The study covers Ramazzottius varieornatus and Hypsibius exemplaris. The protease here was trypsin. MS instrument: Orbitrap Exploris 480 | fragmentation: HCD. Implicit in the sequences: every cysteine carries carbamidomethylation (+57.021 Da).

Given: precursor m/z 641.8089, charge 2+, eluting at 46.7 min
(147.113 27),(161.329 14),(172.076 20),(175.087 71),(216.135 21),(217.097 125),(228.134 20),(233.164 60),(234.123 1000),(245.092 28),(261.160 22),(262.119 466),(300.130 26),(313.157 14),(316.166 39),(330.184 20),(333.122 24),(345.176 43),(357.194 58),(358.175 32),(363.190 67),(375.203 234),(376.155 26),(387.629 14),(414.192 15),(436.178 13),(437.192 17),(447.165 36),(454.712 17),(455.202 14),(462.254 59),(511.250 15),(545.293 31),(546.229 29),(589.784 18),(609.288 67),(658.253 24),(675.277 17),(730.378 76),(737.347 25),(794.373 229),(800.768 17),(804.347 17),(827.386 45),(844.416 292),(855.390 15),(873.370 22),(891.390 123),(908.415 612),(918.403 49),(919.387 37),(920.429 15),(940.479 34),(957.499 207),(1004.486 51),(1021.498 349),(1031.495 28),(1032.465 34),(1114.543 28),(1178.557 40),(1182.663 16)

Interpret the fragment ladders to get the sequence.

The 2+ precursor at m/z 641.8089 corresponds to a neutral mass of 1281.603 Da.

y ladder (C-terminus first), start = water + proton (19.018):
y1 147.113: +128.095 = K
y3 363.190: +216.077 = a mass that would fit D + T, or E + S
y4 462.254: +99.064 = V
y5 609.288: +147.034 = M(+15.99)
y6 737.347: +128.059 = Q
y7 794.373: +57.026 = G
y8 908.415: +114.042 = N
y9 1021.498: +113.083 = L/I
Remaining mass between the last y ion and MH+: 261.11 = a mass that would fit F + N

b ions, from the N-terminus, starting at a proton (1.007):
b2 262.119: +261.112 = a mass that would fit F + N
b3 375.203: +113.084 = L/I
b ion 920.429: +545.226 = a gap (residues unknown)
Step from the last b ion to MH+ less water: 344.17 = a gap (residues unknown)

So far the sequence reads {261.112}LNGQM(+15.99)V{216.077}K, with masses in place of the unread parts. L = Leu or Ile.

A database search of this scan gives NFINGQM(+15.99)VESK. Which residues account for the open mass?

Gap 261.112 -> NF (261.111)
Gap 216.077 -> ES (216.075)
Peptide mass: 1281.602 Da (calculated).

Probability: 99%
Ion assignments: a2 at 234.12, y8 at 908.42, b2 at 262.12, y9 at 1021.50, y8-64 at 844.42, b3 at 375.20, y7 at 794.37, y9-64 at 957.50, y8-17 at 891.39, y7-64 at 730.38, y3 at 363.19, y5 at 609.29, internal FI-28 at 233.16, y4 at 462.25, b3-18 at 357.19, y3-18 at 345.18, internal NGQM(+15.99) at 447.17, b3-17 at 358.18, y5-64 at 545.29, b2-17 at 245.09, y1 at 147.11, internal M(+15.99)VE at 376.16, internal NGQ at 300.13, y6 at 737.35, internal GQM(+15.99) at 333.12, internal FI at 261.16, y2-18 at 216.14, internal IN at 228.13, y8^2 at 454.71, b8 at 920.43, y9^2 at 511.25